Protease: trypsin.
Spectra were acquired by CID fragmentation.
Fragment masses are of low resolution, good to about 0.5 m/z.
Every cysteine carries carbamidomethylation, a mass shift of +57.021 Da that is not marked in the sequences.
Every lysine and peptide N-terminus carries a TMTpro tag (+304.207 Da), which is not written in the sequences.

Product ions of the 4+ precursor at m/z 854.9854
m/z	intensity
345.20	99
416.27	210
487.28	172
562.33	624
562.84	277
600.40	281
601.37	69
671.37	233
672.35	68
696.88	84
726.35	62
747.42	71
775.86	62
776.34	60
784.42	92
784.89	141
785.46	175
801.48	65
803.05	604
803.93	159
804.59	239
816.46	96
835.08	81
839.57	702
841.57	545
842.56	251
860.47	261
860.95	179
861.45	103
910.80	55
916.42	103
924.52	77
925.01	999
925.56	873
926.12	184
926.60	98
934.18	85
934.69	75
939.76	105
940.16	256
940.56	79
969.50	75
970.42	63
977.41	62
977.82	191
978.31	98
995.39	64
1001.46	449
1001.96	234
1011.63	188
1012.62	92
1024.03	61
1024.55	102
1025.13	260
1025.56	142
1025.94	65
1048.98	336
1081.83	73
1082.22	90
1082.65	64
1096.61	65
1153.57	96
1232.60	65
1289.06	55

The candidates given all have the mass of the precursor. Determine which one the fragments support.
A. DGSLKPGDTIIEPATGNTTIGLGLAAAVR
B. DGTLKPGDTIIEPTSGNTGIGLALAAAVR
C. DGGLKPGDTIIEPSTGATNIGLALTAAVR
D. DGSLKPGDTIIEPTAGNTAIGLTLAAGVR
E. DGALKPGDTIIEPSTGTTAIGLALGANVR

Candidate B, DGTLKPGDTIIEPTSGNTGIGLALAAAVR. How many b and y ions does each candidate match? 7 for A, 19 for B, 5 for C, 2 for D and 2 for E.

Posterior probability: 0.99
Matched peaks: y3 345.20, y4 416.27, y5 487.28, y6 600.40, y7 671.37, y8 784.42, y9 841.57, y11 1011.63, y17^2 784.89, b5^2 562.33, b8^2 696.88, b9^2 747.42, b11^2 860.47, b12^2 925.01, b14^2 1024.55, b17^2 1153.57, y6 13C 601.37, y7 13C 672.35, y9 13C 842.56, y11 13C 1012.62